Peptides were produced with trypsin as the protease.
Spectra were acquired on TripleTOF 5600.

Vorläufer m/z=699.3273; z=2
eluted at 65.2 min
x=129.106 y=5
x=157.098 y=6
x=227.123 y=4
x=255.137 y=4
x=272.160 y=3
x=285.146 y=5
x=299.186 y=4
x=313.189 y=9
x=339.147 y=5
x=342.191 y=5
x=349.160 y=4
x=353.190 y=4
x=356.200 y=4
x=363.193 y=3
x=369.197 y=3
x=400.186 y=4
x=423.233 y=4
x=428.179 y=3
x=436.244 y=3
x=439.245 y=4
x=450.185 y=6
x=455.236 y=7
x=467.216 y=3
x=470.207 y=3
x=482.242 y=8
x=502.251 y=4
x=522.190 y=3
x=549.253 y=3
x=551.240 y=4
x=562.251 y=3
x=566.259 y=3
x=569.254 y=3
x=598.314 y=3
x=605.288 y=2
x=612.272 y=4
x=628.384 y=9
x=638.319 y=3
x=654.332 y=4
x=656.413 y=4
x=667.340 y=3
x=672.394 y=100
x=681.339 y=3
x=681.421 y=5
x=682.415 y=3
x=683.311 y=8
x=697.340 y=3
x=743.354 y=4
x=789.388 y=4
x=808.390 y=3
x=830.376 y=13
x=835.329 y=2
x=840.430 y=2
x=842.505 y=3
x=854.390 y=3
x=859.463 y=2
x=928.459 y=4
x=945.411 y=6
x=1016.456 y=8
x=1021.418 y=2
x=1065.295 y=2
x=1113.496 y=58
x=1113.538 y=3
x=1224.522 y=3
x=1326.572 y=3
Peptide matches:
1. GVQPADFNSYGSR (prob. 99%)
Mods: none; Monoisotopic mass: 1396.6371 Da; Precursor mass error: +2.1 ppm; Matched intensity: 29%; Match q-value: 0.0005; Observed mass: 1396.640 Da
Peak annotations: 157.098 -> b2, 482.242 -> y4, 551.240 -> b6-NH3, 612.272 -> y11-H2O++, 683.311 -> y6, 697.340 -> b7-H2O, 830.376 -> y7, 945.411 -> y8, 1016.456 -> y9, 1113.496 -> y10, 1224.522 -> y11-NH3